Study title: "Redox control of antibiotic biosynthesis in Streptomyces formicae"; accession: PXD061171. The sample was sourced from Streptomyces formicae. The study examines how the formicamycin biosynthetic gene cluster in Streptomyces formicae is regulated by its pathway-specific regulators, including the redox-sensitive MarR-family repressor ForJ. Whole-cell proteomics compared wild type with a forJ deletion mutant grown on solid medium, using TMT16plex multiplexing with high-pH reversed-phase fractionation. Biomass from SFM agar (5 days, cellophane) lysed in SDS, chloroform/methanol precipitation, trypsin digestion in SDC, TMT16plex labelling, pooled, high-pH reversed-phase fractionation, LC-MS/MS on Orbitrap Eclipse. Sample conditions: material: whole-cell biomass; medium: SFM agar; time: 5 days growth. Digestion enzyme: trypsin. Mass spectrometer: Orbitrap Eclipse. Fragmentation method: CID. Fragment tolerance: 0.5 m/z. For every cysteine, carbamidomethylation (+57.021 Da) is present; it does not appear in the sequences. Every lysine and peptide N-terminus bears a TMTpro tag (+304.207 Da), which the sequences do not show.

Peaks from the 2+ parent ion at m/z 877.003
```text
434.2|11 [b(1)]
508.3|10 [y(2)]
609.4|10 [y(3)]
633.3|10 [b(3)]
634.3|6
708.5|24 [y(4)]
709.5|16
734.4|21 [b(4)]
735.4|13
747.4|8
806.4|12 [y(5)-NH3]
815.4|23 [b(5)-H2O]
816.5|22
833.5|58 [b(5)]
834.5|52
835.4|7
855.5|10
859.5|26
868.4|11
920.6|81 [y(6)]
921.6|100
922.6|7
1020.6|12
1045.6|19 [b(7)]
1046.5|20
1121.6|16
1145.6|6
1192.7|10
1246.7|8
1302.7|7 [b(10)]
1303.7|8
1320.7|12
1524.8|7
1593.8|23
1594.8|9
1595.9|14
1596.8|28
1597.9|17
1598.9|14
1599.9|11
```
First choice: EQATVPDVTGK, probability 99%
Modified residues: only the fixed ones; Chemical formula: C64[13C]14H131N15[15N]4O25; Theoretical neutral mass: 1751.9915 Da; Backbone bonds with an ion: 8 of 10; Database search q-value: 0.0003; Protein's organism: Streptomyces formicae; Neutral mass: 1751.991 Da